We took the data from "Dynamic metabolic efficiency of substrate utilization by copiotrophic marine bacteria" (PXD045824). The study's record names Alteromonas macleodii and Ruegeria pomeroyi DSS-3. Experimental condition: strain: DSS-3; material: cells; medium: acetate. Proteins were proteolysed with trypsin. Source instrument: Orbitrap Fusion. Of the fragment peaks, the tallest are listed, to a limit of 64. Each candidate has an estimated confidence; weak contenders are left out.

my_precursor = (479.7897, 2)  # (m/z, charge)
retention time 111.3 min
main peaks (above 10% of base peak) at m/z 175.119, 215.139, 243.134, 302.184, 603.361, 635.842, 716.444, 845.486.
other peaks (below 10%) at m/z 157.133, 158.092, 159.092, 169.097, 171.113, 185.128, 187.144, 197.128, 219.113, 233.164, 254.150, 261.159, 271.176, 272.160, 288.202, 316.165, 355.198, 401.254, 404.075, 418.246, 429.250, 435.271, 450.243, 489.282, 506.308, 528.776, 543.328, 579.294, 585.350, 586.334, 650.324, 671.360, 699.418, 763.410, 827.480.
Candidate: IEIPAFLR
ID confidence: 99%
Elemental formula: C46H75N11O11; Matched intensity: 84%; Bond coverage: 7 of 7; Source protein: Cell division protein FtsZ (ftsZ, Q5LU54); Protein's organism: Ruegeria pomeroyi; Observed mass: 957.565 Da; Order taken from the database: none
Peak assignments: y1-NH3 (158.092), PA internal (169.097), y1 (175.119), a2 (215.139), AF internal (219.113), FL-CO internal (233.164), b2 (243.134), FL internal (261.159), y2-NH3 (271.176), y2 (288.202), y5++ (302.184), PAF internal (316.165), y3-NH3 (418.246), IPAF internal (429.250), y3 (435.271), y4-NH3 (489.282), y4 (506.308), y5-NH3 (586.334), y5 (603.361), y6-NH3 (699.418), y6 (716.444), y7-H2O (827.480), y7 (845.486)